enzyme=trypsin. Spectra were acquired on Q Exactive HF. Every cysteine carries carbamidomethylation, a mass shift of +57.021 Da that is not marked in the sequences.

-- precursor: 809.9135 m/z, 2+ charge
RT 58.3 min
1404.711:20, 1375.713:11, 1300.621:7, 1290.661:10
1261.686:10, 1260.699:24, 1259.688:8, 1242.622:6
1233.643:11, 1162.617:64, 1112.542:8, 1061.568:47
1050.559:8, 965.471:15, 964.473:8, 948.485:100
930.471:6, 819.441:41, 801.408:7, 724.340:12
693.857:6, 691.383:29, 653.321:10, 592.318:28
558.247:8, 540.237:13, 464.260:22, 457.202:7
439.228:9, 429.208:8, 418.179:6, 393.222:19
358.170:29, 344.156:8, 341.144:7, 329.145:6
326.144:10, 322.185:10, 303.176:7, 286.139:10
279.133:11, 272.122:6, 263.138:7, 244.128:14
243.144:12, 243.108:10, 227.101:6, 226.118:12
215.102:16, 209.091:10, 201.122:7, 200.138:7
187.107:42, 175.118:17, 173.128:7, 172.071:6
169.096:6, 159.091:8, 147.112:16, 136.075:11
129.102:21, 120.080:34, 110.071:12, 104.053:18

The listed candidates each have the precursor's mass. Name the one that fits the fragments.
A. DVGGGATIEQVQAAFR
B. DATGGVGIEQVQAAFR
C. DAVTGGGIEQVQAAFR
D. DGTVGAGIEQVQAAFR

Choose A, DVGGGATIEQVQAAFR. How many b and y ions match? 18 for A, 10 for B, 11 for C and 10 for D.

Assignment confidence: almost certain, 99%
Peak assignments:
  120.08 immonium F
  172.07 int(GGG)
  175.12 y1
  187.11 a2
  215.10 b2
  243.11 int(GGGA)
  244.13 a3
  272.12 b3
  322.19 y2
  329.15 b4
  393.22 y3
  429.21 a6
  457.20 b6
  464.26 y4
  540.24 b7-H2O
  558.25 b7
  592.32 y5
  653.32 b8-H2O
  691.38 y6
  693.86 y14-H2O^2+
  819.44 y7
  930.47 y8-H2O
  948.49 y8
  1061.57 y9
  1162.62 y10
  1233.64 y11
  1290.66 y12
  1404.71 y14